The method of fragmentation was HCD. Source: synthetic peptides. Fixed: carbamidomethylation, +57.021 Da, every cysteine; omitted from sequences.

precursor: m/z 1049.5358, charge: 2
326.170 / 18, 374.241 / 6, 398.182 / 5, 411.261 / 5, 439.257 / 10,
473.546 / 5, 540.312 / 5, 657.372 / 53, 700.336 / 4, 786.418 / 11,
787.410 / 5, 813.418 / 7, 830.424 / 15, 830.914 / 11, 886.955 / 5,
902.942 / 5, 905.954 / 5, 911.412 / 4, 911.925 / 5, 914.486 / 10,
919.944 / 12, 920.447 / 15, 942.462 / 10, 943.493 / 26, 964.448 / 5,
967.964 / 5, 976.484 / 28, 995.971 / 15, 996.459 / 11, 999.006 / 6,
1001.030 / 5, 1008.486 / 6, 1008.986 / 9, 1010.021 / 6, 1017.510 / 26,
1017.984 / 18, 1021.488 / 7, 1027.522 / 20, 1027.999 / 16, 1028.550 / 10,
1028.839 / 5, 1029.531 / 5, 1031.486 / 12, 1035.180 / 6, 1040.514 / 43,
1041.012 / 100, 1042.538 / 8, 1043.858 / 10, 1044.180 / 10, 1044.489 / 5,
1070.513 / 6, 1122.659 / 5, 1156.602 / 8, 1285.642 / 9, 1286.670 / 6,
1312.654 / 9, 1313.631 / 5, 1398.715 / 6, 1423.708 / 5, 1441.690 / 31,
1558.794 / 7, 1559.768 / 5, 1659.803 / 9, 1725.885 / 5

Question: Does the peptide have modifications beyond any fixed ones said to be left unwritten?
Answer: No.

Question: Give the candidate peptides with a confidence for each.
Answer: PDLITCLEQNKEPWNIK
Probability: 0.99

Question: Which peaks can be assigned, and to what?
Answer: parent-NH3²⁺ (1041.012); y5 (657.372); parent-H2O²⁺ (1040.514); b12 (1441.690); b16²⁺ (976.484); y15²⁺ (943.493); b3 (326.170); y13²⁺ (830.424); b15²⁺ iso1 (920.447); b15²⁺ (919.944); y6 (786.418); b8 (942.462); y8 (1028.550); b4 (439.257); y13 (1659.803); b11 (1312.654); y10 (1285.642); y9 (1156.602); y12 (1558.794); b7 (813.418); y11 (1398.715); b9 (1070.513); y3 (374.241); b16-NH3²⁺ (967.964); y14²⁺ (886.955); internal PWN (398.182); a4 (411.261); b5 (540.312); b12-H2O (1423.708); b15-NH3²⁺ (911.412); b6 (700.336)